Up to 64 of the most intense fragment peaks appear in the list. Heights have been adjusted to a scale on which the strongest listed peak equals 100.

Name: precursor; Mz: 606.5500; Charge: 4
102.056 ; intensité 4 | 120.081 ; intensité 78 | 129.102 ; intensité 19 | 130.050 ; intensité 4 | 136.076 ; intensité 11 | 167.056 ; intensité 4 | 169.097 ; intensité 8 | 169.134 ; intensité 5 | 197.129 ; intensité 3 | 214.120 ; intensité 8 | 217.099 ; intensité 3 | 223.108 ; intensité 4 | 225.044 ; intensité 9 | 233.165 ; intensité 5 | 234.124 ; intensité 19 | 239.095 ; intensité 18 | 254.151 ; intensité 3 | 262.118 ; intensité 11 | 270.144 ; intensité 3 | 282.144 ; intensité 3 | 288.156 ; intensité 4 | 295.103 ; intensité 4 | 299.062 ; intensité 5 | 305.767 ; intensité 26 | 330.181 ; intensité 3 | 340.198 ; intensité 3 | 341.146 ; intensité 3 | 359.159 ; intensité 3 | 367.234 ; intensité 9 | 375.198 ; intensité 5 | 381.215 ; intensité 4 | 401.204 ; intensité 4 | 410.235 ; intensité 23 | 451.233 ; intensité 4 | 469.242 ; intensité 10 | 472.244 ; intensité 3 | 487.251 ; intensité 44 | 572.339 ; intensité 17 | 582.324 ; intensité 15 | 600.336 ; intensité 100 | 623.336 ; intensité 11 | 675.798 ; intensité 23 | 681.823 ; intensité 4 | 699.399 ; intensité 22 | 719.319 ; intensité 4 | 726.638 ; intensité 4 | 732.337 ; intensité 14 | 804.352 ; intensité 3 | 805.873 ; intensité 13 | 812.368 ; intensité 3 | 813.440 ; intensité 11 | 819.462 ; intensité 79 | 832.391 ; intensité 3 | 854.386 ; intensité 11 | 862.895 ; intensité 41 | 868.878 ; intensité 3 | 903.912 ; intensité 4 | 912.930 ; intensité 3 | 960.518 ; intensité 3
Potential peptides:
* KSLADLANFTPFPDEWTVEDK, unlikely
Neutral mass: 2422.171 Da
Ions assigned:
y11^2+ 681.823
y12^2+ 732.337
y13^2+ 805.873
y14^2+ 862.895
b7 699.399
b8 813.440
b9 960.518
y1-H2O 129.102
y4-H2O 472.244
y14-NH3^2+ 854.386
E immonium 102.056
F immonium 120.081

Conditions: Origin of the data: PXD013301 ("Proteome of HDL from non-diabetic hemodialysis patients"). Organism: Homo sapiens. The sample: material: HDL from plasma; clinical group: healthy control (potential kidney donor). Digested with trypsin. Measurements were performed with Q Exactive as the instrument.